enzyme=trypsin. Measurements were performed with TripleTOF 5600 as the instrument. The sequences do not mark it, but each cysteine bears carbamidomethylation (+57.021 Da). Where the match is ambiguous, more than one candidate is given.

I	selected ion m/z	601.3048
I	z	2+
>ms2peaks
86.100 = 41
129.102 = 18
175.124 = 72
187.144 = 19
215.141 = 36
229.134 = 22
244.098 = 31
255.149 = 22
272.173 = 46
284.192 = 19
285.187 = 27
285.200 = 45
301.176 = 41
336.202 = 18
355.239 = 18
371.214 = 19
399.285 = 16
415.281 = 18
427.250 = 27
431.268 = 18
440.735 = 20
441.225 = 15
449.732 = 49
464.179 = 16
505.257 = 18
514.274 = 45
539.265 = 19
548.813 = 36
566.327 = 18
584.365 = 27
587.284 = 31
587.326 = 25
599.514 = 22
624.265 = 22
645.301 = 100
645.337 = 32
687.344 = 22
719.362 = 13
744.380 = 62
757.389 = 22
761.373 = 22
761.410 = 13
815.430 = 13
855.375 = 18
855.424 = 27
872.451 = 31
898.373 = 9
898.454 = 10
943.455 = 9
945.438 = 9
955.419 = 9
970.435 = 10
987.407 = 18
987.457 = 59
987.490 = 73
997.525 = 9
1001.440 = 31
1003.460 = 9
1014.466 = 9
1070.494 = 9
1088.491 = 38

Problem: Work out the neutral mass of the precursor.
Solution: Neutral mass = 2 × (m/z − 1.00728) = 1200.595 Da.

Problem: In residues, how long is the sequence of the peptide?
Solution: The peptide is 10 residues long.

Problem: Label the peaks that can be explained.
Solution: 272.173 = y_2 +PR; 514.274 = y_4 +QN; 645.301 = y_5 +M; 744.380 = y_6 +V; 872.451 = y_7 +Q; 987.457 = y_8 +D; 215.141 = b_2 +LT; 255.149 = y_2-NH3; 855.424 = y_7-NH3; 970.435 = y_8-NH3; 1070.494 = y_9-H2O; 187.144 = a_2

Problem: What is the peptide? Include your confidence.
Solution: LTDQVMQNPR
Reliability: high
Other candidates: n/a

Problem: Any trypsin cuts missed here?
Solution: None present.

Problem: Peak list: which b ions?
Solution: b2.